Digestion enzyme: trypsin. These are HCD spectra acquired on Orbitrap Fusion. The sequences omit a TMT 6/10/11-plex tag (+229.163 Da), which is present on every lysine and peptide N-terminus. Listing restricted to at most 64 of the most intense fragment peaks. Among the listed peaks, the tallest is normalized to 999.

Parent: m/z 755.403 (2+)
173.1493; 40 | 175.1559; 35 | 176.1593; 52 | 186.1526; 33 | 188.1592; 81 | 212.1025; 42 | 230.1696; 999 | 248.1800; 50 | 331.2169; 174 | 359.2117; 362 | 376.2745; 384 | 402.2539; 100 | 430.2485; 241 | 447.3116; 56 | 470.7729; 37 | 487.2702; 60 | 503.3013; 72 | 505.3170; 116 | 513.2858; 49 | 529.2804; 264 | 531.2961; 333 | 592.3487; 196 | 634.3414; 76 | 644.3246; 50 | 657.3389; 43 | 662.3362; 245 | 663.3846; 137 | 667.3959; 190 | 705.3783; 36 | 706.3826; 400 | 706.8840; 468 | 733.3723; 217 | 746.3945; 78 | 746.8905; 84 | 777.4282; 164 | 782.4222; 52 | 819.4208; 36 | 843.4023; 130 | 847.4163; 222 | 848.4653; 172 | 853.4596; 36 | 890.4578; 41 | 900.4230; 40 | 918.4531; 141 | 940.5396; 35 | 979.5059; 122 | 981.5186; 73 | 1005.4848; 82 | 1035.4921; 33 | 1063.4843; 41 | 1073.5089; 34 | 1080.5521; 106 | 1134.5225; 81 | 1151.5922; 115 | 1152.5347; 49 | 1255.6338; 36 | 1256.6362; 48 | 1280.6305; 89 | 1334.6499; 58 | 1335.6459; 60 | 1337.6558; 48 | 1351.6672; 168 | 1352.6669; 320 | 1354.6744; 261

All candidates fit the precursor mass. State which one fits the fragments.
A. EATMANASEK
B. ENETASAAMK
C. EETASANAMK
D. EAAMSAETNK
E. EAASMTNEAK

EATMANASEK, listed as A. The b and y ion matches total 18 for A, 4 for B, 4 for C, 6 for D and 8 for E.

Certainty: 0.99
Peak assignments: whole tag = 230.1696, a1 = 331.2169, b1 = 359.2117, y1 = 376.2745, a2 = 402.2539, b2 = 430.2485, a3 = 503.3013, y2 = 505.3170, b3-H2O = 513.2858, b3 = 531.2961, y3 = 592.3487, a4 = 634.3414, b4-H2O = 644.3246, b4 = 662.3362, y4 = 663.3846, a5 = 705.3783, b5 = 733.3723, precursor-H2O^2 = 746.3945, precursor-NH3^2 = 746.8905, y5 = 777.4282, a6 = 819.4208, b6 = 847.4163, y6 = 848.4653, a7 = 890.4578, b7 = 918.4531, y7 = 979.5059, b8 = 1005.4848, y8 = 1080.5521, b9 = 1134.5225, y9 = 1151.5922